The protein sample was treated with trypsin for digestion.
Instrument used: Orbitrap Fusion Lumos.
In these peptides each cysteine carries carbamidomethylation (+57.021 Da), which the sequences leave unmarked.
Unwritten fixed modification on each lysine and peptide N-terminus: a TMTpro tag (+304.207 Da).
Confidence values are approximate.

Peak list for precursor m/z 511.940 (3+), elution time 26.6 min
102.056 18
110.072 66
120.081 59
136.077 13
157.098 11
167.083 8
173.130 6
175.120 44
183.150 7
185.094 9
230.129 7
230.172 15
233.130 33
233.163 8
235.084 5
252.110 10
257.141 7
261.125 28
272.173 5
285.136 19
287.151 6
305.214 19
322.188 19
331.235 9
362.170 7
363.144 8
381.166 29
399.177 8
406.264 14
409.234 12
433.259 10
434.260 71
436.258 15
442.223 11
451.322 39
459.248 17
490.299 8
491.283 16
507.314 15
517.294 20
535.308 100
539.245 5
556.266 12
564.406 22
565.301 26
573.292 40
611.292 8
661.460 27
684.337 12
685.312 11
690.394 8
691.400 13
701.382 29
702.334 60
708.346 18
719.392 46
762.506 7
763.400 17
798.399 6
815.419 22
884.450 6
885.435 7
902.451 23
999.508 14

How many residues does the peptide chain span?
10 residues in total.

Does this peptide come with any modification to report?
No, none to report.

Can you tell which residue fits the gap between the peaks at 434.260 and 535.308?
For a gap of 101.048, the match is threonine (T), with residue mass 101.048.

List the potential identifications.
1. ETPSIENHFR (almost certain)

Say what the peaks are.
102.056 immonium E | 110.072 immonium H | 120.081 immonium F | 157.098 int PS-CO | 167.083 int PS-H2O | 175.120 y1+ | 185.094 int PS | 230.129 y3++ | 252.110 int NH | 257.141 int HF-CO | 285.136 int HF | 287.151 y4++ | 305.214 cleaved tag | 322.188 y2+ | 399.177 int NHF | 406.264 a1+ | 434.260 b1+ | 442.223 y3-NH3+ | 459.248 y3+ | 507.314 a2+ | 517.294 b2-H2O+ | 535.308 b2+ | 556.266 y4-NH3+ | 573.292 y4+ | 685.312 y5-NH3+ | 691.400 a4+ | 701.382 b4-H2O+ | 702.334 y5+ | 719.392 b4+ | 798.399 y6-NH3+ | 815.419 y6+ | 884.450 y7-H2O+ | 885.435 y7-NH3+ | 902.451 y7+ | 999.508 y8+

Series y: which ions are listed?
y1, y2, y3, y4, y5, y6, y7 and y8.

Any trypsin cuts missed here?
None were missed.

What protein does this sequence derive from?
Mitochondrial protein C2orf69 homolog (Q9D9H8), residues 351 to 360.

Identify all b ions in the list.
b1, b2 and b4.